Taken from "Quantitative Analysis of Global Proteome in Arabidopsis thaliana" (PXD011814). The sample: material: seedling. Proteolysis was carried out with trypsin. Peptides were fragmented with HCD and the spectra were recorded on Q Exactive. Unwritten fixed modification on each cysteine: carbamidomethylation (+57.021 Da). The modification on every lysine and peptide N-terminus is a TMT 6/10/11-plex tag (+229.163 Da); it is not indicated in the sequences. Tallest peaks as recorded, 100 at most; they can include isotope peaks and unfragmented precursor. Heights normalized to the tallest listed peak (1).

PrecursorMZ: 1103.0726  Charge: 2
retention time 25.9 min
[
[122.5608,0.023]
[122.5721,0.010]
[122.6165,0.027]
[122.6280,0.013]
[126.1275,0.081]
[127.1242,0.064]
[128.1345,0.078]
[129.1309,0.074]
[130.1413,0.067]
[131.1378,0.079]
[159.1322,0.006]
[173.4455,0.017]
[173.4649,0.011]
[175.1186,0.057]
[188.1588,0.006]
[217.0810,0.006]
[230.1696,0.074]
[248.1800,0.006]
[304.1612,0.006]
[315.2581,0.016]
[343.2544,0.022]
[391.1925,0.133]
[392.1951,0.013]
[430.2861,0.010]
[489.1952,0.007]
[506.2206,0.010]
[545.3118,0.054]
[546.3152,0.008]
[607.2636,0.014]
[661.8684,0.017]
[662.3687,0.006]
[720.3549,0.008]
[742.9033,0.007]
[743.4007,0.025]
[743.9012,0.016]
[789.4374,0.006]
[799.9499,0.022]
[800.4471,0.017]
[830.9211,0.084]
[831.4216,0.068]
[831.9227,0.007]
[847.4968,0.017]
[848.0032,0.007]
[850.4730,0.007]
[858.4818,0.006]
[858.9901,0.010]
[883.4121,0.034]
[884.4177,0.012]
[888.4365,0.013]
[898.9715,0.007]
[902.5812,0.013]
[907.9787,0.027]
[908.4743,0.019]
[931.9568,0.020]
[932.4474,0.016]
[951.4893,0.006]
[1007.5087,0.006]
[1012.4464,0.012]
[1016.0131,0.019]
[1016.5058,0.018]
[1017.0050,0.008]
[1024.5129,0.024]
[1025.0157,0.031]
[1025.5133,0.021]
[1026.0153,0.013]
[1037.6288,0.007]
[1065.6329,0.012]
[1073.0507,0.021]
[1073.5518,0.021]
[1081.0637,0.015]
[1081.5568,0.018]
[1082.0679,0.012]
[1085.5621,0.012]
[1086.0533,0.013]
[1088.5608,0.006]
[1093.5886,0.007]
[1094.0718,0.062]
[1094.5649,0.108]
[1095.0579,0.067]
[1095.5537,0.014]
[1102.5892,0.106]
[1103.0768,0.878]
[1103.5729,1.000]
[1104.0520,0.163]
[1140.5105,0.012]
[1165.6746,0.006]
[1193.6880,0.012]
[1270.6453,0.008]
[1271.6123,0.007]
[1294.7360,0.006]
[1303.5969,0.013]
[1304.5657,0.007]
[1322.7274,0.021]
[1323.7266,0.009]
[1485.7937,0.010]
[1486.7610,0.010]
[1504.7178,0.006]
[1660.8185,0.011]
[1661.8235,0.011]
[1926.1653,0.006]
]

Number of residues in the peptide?
Its length is 14 residues.

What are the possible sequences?
1) LSDKYQEYITDSER: secure

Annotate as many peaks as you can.
tag reporter 126.1275
tag reporter 127.1242
tag reporter 128.1345
tag reporter 129.1309
tag reporter 130.1413
tag reporter 131.1378
y1+ 175.1186
internal TD 217.0810
cleaved tag 230.1696
y2+ 304.1612
a1+ 315.2581
b1+ 343.2544
y3+ 391.1925
y3+ M+1 392.1951
b2+ 430.2861
y4-NH3+ 489.1952
y4+ 506.2206
b3+ 545.3118
b3+ M+1 546.3152
y5+ 607.2636
b7++ 661.8684
b7++ M+1 662.3687
y6+ 720.3549
b8++ 743.4007
b8++ M+1 743.9012
b9++ 799.9499
b9++ M+1 800.4471
y11++ 830.9211
y11++ M+1 831.4216
y11++ M+2 831.9227
b10++ 850.4730
y7+ 883.4121
y7+ M+1 884.4177
y12++ 888.4365
b11-H2O++ 898.9715
b4+ 902.5812
b11++ 907.9787
b11++ M+1 908.4743
y13++ 931.9568
b12++ 951.4893
b13-NH3++ 1007.5087
y8+ 1012.4464
b13++ 1016.0131
b13++ M+1 1016.5058
b13++ M+2 1017.0050
b5+ 1065.6329
prec-H2O++ 1094.0718
prec-NH3++ 1094.5649
prec-NH3++ M+1 1095.0579
prec-NH3++ M+2 1095.5537
prec++ 1103.0768
prec++ M+1 1103.5729
y9+ 1140.5105
b6+ 1193.6880
a7+ 1294.7360
y10+ 1303.5969
b7+ 1322.7274
b7+ M+1 1323.7266
b8+ 1485.7937
y11+ 1660.8185
y11+ M+1 1661.8235